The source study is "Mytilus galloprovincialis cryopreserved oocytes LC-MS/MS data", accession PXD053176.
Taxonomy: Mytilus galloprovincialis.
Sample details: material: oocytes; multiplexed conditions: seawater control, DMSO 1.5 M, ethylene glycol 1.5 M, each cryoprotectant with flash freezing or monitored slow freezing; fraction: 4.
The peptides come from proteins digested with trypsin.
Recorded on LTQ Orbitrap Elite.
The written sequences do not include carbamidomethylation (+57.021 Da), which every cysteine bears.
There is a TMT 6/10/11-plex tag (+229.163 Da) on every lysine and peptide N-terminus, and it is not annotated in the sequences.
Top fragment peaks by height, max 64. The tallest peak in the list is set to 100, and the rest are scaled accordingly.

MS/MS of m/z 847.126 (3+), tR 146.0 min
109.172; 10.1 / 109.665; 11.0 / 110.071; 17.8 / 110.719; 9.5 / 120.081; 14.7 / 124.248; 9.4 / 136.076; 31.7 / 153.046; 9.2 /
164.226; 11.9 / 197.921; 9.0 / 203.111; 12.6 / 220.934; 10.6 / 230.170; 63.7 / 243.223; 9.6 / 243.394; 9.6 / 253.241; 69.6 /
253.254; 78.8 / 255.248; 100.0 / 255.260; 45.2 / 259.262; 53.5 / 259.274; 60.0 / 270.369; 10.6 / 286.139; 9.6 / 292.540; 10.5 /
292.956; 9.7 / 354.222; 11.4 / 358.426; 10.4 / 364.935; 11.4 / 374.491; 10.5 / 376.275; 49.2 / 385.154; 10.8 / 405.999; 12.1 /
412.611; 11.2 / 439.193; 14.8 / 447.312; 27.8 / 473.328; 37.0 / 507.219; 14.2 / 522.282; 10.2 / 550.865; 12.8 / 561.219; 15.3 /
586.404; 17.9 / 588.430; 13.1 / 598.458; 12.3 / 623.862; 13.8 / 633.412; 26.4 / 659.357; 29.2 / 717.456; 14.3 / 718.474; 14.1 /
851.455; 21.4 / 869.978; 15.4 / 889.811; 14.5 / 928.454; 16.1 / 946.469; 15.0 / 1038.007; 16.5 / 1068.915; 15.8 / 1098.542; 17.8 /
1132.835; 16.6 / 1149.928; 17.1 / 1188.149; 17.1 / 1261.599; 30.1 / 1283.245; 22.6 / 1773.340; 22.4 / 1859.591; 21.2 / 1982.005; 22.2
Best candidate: SNEVEASTVDLGAQYISVAK (0.90)
PTMs: only the fixed ones | Elemental formula: C105[13C]8H185N25[15N]2O38 | Share of listed intensity explained: 21% | Bond coverage: 6 of 19 | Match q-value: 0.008 | Source protein: Renalase (MGAL_10B077864, A0A8B6GXF7) | Residues: 52-71 | Order taken from the database: S1-V4, E5-S7, T8-D10, L11-I16, S17-V18
Peaks accounted for: 136.076 [Imm-Y], 230.170 [tag ion], 376.275 [y1], 447.312 [y2], 633.412 [y4], 659.357 [b4], 928.454 [b7-H2O], 946.469 [b7], 1261.599 [b10]